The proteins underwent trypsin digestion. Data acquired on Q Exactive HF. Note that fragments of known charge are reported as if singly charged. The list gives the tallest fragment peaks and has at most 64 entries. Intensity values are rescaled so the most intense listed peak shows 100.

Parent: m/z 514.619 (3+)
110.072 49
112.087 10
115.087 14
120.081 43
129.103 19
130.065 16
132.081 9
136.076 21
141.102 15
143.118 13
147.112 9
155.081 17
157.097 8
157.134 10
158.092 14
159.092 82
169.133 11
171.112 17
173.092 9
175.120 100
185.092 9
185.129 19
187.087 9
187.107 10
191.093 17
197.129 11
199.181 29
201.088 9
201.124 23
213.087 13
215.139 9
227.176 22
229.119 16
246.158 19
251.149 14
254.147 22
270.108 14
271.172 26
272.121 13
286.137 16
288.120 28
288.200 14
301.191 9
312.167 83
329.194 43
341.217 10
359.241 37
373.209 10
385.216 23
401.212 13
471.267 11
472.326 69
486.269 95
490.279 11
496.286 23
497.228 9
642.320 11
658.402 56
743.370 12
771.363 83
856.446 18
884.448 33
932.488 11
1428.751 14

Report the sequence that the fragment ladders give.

The neutral mass calculated from the precursor m/z 514.619 and charge 3+ is 1540.835 Da.

y series, C-terminal end first, starting from the mass of water plus a proton (19.018):
y1 175.120: +156.102 = R
y2 246.158: +71.038 = A
y3 359.241: +113.083 = L/I
y4 472.326: +113.085 = L/I
y5 658.402: +186.076 = W
y? 1428.751: +770.349 = a gap of unknown composition
The whole peptide (MH+) lies 113.09 above the last y ion, matching L/I

b-ion series, N-terminus onward, starting at 1.007 (a proton):
b2 185.129: +184.122 = a gap consistent with A + L/I
b? 642.320: +457.191 = a gap of unknown composition
b? 771.363: +129.043 = E
b? 884.448: +113.085 = L/I

Joining the ladders at b 185.129 and y 1428.751: 71.03 = A

So far the sequence reads LA[457.191]ELWLLAR, with masses in place of the unread parts. Each L may be isoleucine.

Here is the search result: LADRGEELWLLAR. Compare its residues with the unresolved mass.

457.191: DRGE, 457.192 by calculation
Peptide mass: 1540.836 Da (calculated).

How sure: secure
Ion assignments:
ion	m/z
y1	175.120
y2	246.158
y3	359.241
y4	472.326
y5	658.402
y12	1428.751
b2	185.129
b6	642.320
b7	771.363
b8	884.448
y1-NH3	158.092
a2	157.134
a7	743.370
immonium R-NH3	112.087
immonium W	159.092